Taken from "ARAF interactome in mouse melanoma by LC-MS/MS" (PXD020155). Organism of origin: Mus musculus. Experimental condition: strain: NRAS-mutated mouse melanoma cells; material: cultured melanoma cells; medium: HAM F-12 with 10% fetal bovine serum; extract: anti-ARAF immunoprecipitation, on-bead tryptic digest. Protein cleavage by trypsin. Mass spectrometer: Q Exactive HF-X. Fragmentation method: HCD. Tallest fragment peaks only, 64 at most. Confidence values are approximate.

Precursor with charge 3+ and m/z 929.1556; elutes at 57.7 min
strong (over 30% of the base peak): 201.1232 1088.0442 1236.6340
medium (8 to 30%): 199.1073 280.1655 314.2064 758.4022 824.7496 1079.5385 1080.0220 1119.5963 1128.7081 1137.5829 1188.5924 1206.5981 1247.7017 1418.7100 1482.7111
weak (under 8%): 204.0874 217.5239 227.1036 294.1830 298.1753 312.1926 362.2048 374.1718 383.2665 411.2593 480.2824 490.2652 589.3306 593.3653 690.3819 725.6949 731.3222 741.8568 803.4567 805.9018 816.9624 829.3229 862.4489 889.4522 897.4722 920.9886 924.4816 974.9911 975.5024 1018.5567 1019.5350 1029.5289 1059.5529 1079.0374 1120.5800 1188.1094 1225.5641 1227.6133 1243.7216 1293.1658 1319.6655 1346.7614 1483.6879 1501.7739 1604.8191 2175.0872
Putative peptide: TVLPTVPESQEEEVKTSQLTVQQSK, 99%
Modified residues: none
Intensity explained: 67%
Bonds covered: 16 of 24
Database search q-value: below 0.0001
Source protein: Zinc finger CCCH domain-containing protein 11A (Zc3h11a, Q6NZF1)
Position in protein: 100-124
Taxon: Mus musculus
Measured neutral mass: 2784.445 Da
Stretches of unproven order: T1-V2, P7-E8, S9-E11, S17-Q18, Q23-K25
Peak annotations: 362.2048 -> y3, 490.2652 -> y4, 589.3306 -> y5, 690.3819 -> y6, 803.4567 -> y7, 1018.5567 -> y9, 1119.5963 -> y10, 1247.7017 -> y11, 1346.7614 -> y12, 1604.8191 -> y14, 974.9911 -> y17(2+), 2175.0872 -> y19, 1088.0442 -> y19(2+), 1137.5829 -> y20(2+), 1188.1094 -> y21(2+), 1236.6340 -> y22(2+), 824.7496 -> y22(3+), 1293.1658 -> y23(2+), 862.4489 -> y23(3+), 201.1232 -> b2, 314.2064 -> b3, 411.2593 -> b4, 1079.0374 -> y19-H2O(2+), 1079.5385 -> y19-NH3(2+), 1227.6133 -> y22-H2O(2+), 593.3653 -> b6-H2O, 383.2665 -> a4, 199.1073 -> int PT, 227.1036 -> int PE, 280.1655 -> int PTV-H2O, 294.1830 -> int LPT-H2O, 298.1753 -> int PTV, 312.1926 -> int LPT